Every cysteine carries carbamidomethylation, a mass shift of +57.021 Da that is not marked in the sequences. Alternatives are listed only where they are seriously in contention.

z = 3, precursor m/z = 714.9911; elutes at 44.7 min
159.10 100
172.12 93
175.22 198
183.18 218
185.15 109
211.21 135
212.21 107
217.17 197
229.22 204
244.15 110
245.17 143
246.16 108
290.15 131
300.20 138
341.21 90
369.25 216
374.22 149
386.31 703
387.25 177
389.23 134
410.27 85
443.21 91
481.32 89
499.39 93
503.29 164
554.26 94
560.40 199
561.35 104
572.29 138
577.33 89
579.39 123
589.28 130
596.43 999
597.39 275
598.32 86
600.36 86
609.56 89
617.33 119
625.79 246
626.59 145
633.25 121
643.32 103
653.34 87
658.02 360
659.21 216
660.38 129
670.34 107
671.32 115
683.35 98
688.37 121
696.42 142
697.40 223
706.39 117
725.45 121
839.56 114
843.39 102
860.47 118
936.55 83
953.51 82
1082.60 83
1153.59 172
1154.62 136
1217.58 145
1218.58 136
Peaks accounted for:
- b2, 172.12
- y1, 175.22
- b3, 229.22
- b4, 300.20
- y3-NH3, 369.25
- y3, 386.31
- y3 isotope, 387.25
- b5-NH3, 443.21
- y4-H2O, 481.32
- y4, 499.39
- b6-NH3, 572.29
- y5-NH3, 579.39
- b6, 589.28
- y5, 596.43
- y5 isotope, 597.39
- b7-H2O, 670.34
- b7, 688.37
- y6, 725.45
- y7, 839.56
- y8-NH3, 936.55
- y8, 953.51
- y9, 1082.60
Candidates, best first:
- NGGACEVPFEENNEPIPNR: 0.99
PTMs: only the fixed ones
Calculated mass: 2141.9436 Da
Precursor error: +3.7 ppm
Bond coverage: 13 of 18
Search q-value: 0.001

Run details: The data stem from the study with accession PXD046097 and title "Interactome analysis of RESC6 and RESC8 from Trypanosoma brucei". Biological source: Trypanosoma brucei. Recorded for this sample: strain: procyclic form 29-13; material: mitochondrial extract; extract: streptavidin pulldown of biotinylated proteins; genotype: RESC8-TurboID, RESC14 RNAi. Protease: trypsin. Spectra were acquired by HCD fragmentation; the instrument was Orbitrap Fusion Lumos. Fragment masses are of low resolution, good to about 0.5 m/z.